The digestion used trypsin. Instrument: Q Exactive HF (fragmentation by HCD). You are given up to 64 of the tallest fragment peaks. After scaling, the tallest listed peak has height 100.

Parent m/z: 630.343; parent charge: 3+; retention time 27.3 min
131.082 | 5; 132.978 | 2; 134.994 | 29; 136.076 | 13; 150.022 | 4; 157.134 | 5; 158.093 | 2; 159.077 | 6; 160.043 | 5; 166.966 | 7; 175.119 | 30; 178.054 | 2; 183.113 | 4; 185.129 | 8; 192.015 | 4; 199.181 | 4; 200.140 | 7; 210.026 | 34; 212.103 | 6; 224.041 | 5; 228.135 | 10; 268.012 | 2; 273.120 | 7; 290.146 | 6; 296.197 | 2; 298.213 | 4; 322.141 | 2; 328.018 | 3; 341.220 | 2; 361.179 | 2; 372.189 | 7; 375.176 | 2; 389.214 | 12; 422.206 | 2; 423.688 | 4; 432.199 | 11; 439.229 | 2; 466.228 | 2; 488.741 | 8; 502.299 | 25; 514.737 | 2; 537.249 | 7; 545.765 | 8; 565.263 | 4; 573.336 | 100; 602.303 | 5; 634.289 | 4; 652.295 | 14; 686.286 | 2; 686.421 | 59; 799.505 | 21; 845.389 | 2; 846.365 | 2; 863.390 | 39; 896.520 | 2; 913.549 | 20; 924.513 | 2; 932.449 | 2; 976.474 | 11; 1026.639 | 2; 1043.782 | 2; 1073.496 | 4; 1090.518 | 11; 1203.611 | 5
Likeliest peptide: TGYKDSPNLNLIALVDR
Reliability: almost certain
Theoretical neutral mass: 1888.0054 Da
Matched intensity: 80%
Cleavages seen: 14 of 16
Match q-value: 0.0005
Fragment matches:
131.08 a2
136.08 Y immonium
157.13 IA-CO internal
158.09 y1-NH3
159.08 b2
175.12 y1
185.13 IA internal
200.14 NL-CO internal
212.10 PN internal
228.14 NL internal
273.12 y2-NH3
290.15 y2
298.21 LIA internal
322.14 b3
341.22 LNL internal
372.19 y3-NH3
375.18 b7^2+
389.21 y3
423.69 b8-NH3^2+
432.20 b8^2+
439.23 PNLN internal
488.74 b9^2+
502.30 y4
537.25 b10-NH3^2+
545.77 b10^2+
565.26 b5
573.34 y5
602.30 b11^2+
634.29 b6-H2O
652.30 b6
686.42 y6
799.51 y7
846.37 b8-NH3
863.39 b8
896.52 y8-NH3
913.55 y8
976.47 b9
1026.64 y9
1073.50 b10-NH3
1090.52 b10
1203.61 b11